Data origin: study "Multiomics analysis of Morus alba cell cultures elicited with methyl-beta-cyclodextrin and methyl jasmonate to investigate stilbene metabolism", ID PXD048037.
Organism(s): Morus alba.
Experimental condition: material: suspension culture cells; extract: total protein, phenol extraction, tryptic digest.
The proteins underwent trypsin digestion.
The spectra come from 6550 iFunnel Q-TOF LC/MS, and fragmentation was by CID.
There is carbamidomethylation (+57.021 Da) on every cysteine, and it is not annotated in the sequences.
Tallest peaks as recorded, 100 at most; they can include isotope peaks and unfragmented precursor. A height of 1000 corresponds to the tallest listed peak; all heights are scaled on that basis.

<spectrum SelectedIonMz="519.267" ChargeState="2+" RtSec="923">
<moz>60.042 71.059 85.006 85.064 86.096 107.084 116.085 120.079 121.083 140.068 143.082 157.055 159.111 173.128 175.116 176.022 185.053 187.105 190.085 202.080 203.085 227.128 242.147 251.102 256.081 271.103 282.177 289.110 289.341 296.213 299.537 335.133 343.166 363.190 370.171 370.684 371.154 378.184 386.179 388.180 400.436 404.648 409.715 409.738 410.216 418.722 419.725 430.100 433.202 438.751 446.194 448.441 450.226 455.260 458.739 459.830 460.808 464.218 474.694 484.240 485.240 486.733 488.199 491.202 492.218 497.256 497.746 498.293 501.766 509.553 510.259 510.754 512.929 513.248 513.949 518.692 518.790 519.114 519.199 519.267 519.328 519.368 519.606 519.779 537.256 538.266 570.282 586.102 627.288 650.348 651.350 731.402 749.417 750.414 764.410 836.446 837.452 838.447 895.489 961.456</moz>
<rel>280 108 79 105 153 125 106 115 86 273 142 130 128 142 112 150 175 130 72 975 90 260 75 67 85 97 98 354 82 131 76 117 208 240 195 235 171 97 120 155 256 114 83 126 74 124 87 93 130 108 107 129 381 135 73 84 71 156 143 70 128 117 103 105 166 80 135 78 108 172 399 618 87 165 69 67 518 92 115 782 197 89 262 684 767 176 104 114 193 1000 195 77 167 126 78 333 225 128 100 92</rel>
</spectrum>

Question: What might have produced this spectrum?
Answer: SNSVLSSTSR
Probability: 99%
Could also be: n/a

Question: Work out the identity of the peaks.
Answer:
- 175.116: y1
- 363.190: y3
- 450.226: y4
- 537.256: y5
- 650.348: y6
- 749.417: y7
- 836.446: y8
- 418.722: y8^2+
- 202.080: b2
- 289.110: b3
- 388.180: b4
- 433.202: y4-NH3
- 731.402: y7-H2O
- 409.715: y8-H2O^2+
- 185.053: b2-NH3
- 271.103: b3-H2O
- 370.171: b4-H2O
- 371.154: b4-NH3
- 484.240: b5-NH3
- 570.282: b6-H2O
- 510.259: precursor-H2O^2+
- 510.754: precursor-NH3^2+
- 159.111: internal SV-CO
- 187.105: internal SV
- 86.096: L/I immonium
- 203.085: b2 13C
- 410.216: y8-H2O^2+ 13C
- 651.350: y6 13C
- 750.414: y7 13C
- 837.452: y8 13C

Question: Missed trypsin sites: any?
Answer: The peptide contains none.

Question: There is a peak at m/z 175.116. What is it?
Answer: m/z 175.116, ion y1, the last residue (R), charge 1+.

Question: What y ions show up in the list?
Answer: y1, y3, y4, y5, y6, y7 and y8.

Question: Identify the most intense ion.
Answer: It is y6 at m/z 650.348: the last 6 residues (LSSTSR), charge 1+.